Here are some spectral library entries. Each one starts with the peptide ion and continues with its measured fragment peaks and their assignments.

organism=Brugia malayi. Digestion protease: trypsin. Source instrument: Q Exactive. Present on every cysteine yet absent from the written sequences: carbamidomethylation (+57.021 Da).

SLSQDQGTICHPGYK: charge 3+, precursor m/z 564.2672
	peak 101.071 51 Q immonium
	peak 102.055 71
	peak 105.066 98
	peak 110.071 136 H immonium
	peak 116.071 40
	peak 120.081 40
	peak 129.102 98 y1-H2O
	peak 130.086 60 y1-NH3
	peak 133.060 52
	peak 136.075 89 Y immonium
	peak 147.113 68 y1
	peak 155.081 53 int(PG)
	peak 157.061 38
	peak 157.133 36
	peak 171.076 36
	peak 173.128 999 a2
	peak 175.119 54
	peak 181.061 57
	peak 185.128 40
	peak 198.087 35 int(SQ-H2O)
	peak 199.071 35
	peak 201.123 262 b2
	peak 216.097 128 int(SQ)
	peak 226.082 40
	peak 244.092 82 int(QD)
	peak 310.175 56 y2
	peak 331.124 38 int(SQD)
	peak 367.197 35 y3
	peak 464.249 245 y4
	peak 497.559 54 y13+++
	peak 558.259 38 precursor-H2O+++
	peak 558.598 61 precursor-H2O+++ M+1
	peak 601.306 40 y5
	peak 638.290 87 y11++
	peak 693.808 52 y12-NH3++
	peak 737.325 36 y13-NH3++
	peak 745.836 470 y13++
	peak 761.336 102 y6
	peak 855.415 48
	peak 1032.489 73 y9
Chance of being right: 99%

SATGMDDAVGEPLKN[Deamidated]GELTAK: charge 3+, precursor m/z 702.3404
	peak 101.071 108
	peak 102.055 97 E immonium
	peak 104.053 397 M immonium
	peak 110.071 259
	peak 113.071 166
	peak 120.081 391
	peak 129.066 89
	peak 129.102 400 y1-H2O
	peak 130.086 162 y1-NH3
	peak 131.081 999 a2
	peak 136.075 205
	peak 147.112 203 y1
	peak 159.076 736 b2
	peak 183.149 135
	peak 199.143 94
	peak 217.081 158
	peak 218.149 116 y2
	peak 227.102 121 int(EP)
	peak 231.060 108 int(DD)
	peak 260.123 148 b3
	peak 302.098 209 int(DDA)
	peak 536.301 139 y10++
	peak 618.342 91 y6
	peak 629.333 121 y12++
	peak 649.649 312 y19+++
	peak 658.824 171
	peak 678.870 112 y13++
	peak 696.334 435 precursor-H2O+++
	peak 733.369 104 y7
	peak 744.355 101
	peak 808.383 131
	peak 829.416 228 y16++
	peak 829.918 322 y16++ M+1
	peak 876.421 176
	peak 894.930 131 y17++
	peak 923.446 477 y18++
	peak 973.971 366 y19++
	peak 1071.600 187 y10
	peak 1090.546 112
	peak 1257.656 110 y12
Chance of being right: 98%